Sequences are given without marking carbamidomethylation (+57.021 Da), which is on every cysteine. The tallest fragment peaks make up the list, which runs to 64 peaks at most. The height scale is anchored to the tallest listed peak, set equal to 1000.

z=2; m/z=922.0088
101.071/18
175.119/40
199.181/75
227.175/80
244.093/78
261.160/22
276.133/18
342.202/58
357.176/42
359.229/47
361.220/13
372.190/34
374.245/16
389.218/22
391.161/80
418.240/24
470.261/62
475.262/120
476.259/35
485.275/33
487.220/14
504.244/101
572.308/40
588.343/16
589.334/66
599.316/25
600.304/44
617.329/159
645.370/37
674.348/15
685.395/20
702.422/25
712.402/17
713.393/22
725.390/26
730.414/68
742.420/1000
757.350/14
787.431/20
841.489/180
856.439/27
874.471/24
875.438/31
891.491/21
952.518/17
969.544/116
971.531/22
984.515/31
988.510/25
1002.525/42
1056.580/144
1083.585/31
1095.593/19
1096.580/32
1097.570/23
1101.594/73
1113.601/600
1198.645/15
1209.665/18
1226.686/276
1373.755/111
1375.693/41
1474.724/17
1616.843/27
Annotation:
742.420,y8
1113.601,y12
1226.686,y13
841.489,y9
617.329,b5
1056.580,y11
475.262,y5
969.544,y10
1373.755,y14
504.244,internal LDQF
227.175,b2
391.161,internal DQF
244.093,internal DQ
199.181,a2
1101.594,b10
730.414,b6
589.334,a5
470.261,b4
342.202,b3
600.304,b5-NH3
1002.525,b9
357.176,internal LDQ
175.119,y1
645.370,y7
372.190,internal GSQV
485.275,y10²⁺
1096.580,y12-NH3
984.515,b9-H2O
1083.585,b10-H2O
1616.843,y16
725.390,y8-NH3
702.422,a6
599.316,b5-H2O
418.240,y4
874.471,b8
713.393,b6-NH3
261.160,internal FL
389.218,internal QFL
787.431,b7
1095.593,y12-H2O
276.133,internal QF
101.071,imm. Q
1209.665,y13-NH3
712.402,b6-H2O
952.518,y10-NH3
588.343,y6
1198.645,b11
361.220,y3
Candidate peptides:
1. LLDQFLGSQVPGLGGSVR - 99%
Molecular formula: C82H135N23O25 | Monoisotopic mass: 1841.9999 Da | Cleavages seen: 15 of 17 | Order not fixed by the main ion series: S16-V17

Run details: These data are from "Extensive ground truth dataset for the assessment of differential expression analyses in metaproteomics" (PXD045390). Peptides were generated by digestion with trypsin. Measured on Orbitrap Exploris 480 (HCD).